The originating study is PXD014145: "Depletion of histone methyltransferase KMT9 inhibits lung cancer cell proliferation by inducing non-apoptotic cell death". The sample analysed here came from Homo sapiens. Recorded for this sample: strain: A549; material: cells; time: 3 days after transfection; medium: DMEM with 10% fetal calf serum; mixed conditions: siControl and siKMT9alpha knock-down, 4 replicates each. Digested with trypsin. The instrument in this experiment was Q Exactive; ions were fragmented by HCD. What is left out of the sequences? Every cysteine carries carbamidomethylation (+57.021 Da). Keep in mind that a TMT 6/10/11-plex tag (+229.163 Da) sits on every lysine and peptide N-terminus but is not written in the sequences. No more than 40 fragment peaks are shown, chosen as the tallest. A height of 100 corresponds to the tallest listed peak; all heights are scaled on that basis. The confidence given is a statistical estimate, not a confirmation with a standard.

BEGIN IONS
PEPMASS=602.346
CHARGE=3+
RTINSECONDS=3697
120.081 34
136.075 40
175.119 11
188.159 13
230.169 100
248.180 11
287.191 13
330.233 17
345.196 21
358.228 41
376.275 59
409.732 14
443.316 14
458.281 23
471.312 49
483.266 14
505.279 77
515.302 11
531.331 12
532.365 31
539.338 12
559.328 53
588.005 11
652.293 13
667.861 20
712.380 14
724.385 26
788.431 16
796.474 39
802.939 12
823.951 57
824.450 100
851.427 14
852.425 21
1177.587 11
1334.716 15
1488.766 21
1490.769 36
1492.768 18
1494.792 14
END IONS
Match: none found
Observed mass: 1804.016 Da